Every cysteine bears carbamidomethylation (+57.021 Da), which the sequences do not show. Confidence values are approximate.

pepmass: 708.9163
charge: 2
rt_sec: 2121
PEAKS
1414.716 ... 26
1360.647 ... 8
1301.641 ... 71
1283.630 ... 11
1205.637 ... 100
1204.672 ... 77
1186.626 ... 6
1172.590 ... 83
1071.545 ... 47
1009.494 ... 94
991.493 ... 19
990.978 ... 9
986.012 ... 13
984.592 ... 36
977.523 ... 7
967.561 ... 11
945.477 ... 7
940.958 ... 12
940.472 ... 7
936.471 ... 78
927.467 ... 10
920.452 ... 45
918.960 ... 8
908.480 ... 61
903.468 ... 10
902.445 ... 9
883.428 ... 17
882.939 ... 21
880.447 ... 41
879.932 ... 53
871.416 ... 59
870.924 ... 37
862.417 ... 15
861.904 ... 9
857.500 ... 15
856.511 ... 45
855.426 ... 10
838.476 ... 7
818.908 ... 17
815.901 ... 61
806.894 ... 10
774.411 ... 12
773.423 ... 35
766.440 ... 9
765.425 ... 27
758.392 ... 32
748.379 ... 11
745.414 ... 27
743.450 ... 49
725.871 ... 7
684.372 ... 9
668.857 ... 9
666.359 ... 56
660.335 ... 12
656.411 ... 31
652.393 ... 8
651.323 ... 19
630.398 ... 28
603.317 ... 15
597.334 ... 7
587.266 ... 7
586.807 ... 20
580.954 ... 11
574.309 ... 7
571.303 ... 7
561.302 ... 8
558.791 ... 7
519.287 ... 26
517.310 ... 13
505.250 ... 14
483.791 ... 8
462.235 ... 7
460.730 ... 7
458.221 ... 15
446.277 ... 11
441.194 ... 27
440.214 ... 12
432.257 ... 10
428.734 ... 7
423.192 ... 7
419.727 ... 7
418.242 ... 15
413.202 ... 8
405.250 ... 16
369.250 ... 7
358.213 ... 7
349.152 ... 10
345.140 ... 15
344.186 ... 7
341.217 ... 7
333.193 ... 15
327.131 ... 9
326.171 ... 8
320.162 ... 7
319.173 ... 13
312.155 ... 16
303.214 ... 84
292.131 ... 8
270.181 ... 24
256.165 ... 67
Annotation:
m/z 270.18: b3
m/z 333.19: y2
m/z 446.28: y3
m/z 483.79: y8-18(2+)
m/z 561.30: b5
m/z 656.41: y5
m/z 743.45: y6
m/z 967.56: y8-17
m/z 984.59: y8
m/z 1204.67: y10
Putative IDs:
1. LVGYQISPLLWK 90%
Modified residues: none | Chemical formula: C70H109N15O16 | Mass error: +0.3 ppm | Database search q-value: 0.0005 | Order taken from the database: L1-V2, P8-L9, W11-K12
Probable second peptide in the scan: GVVLQDTLETYYDLVDKR (3+, m/z 709.70): b3 256.17, y2 303.21, b4 369.25, y3 418.24, y4 517.31, y5 630.40, y7 908.48, y8 1071.55, y9 1172.59, y10 1301.64, y11 1414.72

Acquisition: The biological material was derived from Myxococcus xanthus DK 1622. The sample: strain: DK1622 background; material: cells. Protease: trypsin. Acquisition details: instrument Orbitrap Exploris 480, fragmentation HCD.